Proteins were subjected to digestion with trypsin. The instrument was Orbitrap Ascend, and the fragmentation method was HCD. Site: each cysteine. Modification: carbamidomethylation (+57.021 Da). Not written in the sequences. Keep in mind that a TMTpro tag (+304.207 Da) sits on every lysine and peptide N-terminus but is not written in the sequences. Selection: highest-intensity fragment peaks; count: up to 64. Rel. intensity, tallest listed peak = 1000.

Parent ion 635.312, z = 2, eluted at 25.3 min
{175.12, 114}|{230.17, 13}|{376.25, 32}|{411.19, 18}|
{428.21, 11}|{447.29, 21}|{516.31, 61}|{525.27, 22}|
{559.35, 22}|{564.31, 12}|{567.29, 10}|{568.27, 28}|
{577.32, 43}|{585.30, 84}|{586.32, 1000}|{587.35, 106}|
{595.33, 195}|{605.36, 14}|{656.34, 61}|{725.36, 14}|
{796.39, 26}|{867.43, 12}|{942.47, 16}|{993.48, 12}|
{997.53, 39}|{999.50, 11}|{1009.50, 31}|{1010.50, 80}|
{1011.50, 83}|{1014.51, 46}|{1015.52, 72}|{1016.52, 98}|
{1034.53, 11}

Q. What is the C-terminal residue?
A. Arginine, i.e. R.

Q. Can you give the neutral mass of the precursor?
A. Neutral mass = 2 × (m/z − 1.00728) = 1268.609 Da.

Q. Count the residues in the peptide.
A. The peptide is 9 residues long.

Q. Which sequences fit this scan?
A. AAS(ph)APPTDR
How sure: near certain
Alternative assignments: none close

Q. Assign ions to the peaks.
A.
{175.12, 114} [y1]|{230.17, 13} [n/a]|{376.25, 32} [b1]|{411.19, 18} [int(PPTD)]|
{428.21, 11} [n/a]|{447.29, 21} [b2]|{516.31, 61} [b3-H3PO4]|{525.27, 22} [n/a]|
{559.35, 22} [n/a]|{564.31, 12} [n/a]|{567.29, 10} [y5-H2O]|{568.27, 28} [y5-NH3]|
{577.32, 43} [n/a]|{585.30, 84} [y5]|{586.32, 1000} [p-H3PO4++]|{587.35, 106} [b4-H3PO4]|
{595.33, 195} [n/a]|{605.36, 14} [n/a]|{656.34, 61} [y6]|{725.36, 14} [y7-H3PO4]|
{796.39, 26} [y8-H3PO4]|{867.43, 12} [n/a]|{942.47, 16} [n/a]|{993.48, 12} [n/a]|
{997.53, 39} [b8-H3PO4]|{999.50, 11} [n/a]|{1009.50, 31} [n/a]|{1010.50, 80} [n/a]|
{1011.50, 83} [n/a]|{1014.51, 46} [n/a]|{1015.52, 72} [n/a]|{1016.52, 98} [n/a]|
{1034.53, 11} [n/a]